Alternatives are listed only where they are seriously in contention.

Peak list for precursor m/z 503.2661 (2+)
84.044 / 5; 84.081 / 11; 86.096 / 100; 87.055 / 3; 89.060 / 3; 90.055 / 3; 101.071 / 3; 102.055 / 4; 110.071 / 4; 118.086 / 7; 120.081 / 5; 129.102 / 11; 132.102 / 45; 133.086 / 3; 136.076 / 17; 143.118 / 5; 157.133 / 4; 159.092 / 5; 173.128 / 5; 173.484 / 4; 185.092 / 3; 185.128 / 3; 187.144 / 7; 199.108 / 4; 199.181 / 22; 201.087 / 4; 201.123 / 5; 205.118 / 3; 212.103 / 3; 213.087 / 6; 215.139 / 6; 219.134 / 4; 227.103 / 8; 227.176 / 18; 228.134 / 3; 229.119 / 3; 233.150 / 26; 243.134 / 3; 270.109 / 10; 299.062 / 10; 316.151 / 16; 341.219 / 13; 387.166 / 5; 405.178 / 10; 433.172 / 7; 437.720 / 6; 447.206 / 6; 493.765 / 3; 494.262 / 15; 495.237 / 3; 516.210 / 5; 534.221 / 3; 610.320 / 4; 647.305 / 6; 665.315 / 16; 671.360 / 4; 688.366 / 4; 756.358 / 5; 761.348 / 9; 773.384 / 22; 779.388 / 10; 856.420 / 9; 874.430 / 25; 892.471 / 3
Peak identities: immonium L/I = 86.10 | immonium N = 87.06 | y1 = 132.10 | immonium Y = 136.08 | internal-PD-CO = 185.09 | a2 = 199.18 | internal-NP = 212.10 | internal-PD = 213.09 | y2-H2O = 215.14 | b2 = 227.18 | internal-LN = 228.13 | y2 = 233.15 | internal-PDG = 270.11 | b3 = 341.22 | internal-PDGY = 433.17 | prec-H2O 2+ = 494.26 | internal-PDGYT = 534.22 | b6 = 610.32 | y6-H2O = 647.31 | y6 = 665.32 | b7-NH3 = 756.36 | y7-H2O = 761.35 | b7 = 773.38 | b8-H2O = 856.42 | b8 = 874.43
Peptide call: ILNPDGYTL
Confidence: 98%
PTMs: none
Molecular formula: C46H72N10O15
Share of listed intensity explained: 65%
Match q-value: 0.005
Precursor neutral mass: 1004.518 Da

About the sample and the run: The sample was obtained from Homo sapiens. Sample details: run type: fraction series; strain: SK-N-MC expressing HLA-A*02:01; material: cells; health: Ewing sarcoma; treatment: interferon gamma; dose: 100 IU/mL; time: 24 h; extract: HLA class I peptides (bb7.2 immunoprecipitation); fraction: 1. No protease was added before measurement. Precursors were fragmented using HCD; instrument: Orbitrap Fusion.